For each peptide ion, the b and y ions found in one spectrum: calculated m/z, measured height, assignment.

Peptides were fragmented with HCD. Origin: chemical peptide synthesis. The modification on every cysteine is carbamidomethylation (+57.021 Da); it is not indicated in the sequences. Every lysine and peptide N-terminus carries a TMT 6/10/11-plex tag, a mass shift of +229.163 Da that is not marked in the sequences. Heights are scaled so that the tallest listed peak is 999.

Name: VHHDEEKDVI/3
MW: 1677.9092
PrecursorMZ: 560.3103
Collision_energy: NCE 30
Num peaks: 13
302.18 348 b3^2
329.24 130 b1
359.70 999 b4^2
424.22 565 b5^2
466.30 912 b2
488.74 261 b6^2
603.36 130 b3
607.32 565 y8^2
703.46 130 y4
724.88 87 b8^2
832.50 174 y5
961.54 261 y6
1076.57 261 y7

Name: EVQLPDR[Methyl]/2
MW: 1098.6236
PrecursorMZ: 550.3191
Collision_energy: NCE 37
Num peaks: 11
189.13 999 y1
304.16 20 y2
359.21 310 b1
401.21 110 y3
458.28 200 b2
514.30 60 y4
586.34 559 b3
642.36 80 y5
699.42 340 b4
741.43 140 y6
911.50 230 b6

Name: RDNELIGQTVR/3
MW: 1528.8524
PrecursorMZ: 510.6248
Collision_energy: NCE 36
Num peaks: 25
175.12 410 y1
193.64 10 b1^2
251.15 280 b2^2
274.19 60 y2
308.17 110 b3^2
372.70 639 b4^2
375.24 70 y3
429.24 360 b5^2
485.78 230 b6^2
503.29 100 y4
514.29 200 b7^2
560.32 999 y5
578.32 490 b8^2
615.34 80 b3
628.84 290 b9^2
673.40 529 y6
678.38 80 b10^2
744.38 100 b4
786.48 230 y7
857.47 100 b5
915.53 50 y8
970.55 20 b6
1027.57 40 b7
1029.57 110 y9
1144.60 10 y10